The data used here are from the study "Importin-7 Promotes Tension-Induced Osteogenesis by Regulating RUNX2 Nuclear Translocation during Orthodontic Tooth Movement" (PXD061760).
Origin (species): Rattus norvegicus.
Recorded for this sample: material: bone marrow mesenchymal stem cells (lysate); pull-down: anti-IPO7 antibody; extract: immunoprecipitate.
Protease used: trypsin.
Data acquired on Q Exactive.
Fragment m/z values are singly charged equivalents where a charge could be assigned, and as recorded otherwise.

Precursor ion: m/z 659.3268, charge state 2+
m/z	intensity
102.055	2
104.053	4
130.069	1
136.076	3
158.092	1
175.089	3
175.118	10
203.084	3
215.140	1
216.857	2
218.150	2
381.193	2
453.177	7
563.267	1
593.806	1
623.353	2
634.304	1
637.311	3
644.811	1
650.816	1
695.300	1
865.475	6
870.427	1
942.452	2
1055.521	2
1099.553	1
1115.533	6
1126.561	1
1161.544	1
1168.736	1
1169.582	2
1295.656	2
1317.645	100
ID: MALDIEIATYR + a sodium ion in place of a proton (+21.982 Da) (site open)
Probability correct: 0.90
Measured neutral mass: 1316.639 Da
Fragment assignments:
imm E 102.055
imm M 104.053
imm Y 136.076
y1-NH3 158.092
a2 175.089
y1 175.118
b2 203.084
b4 453.177
y10^2+ 593.806
y5 623.353
p-NH3^2+ 650.816
b6 695.300
y7 865.475
y10-NH3 1169.582
p 1317.645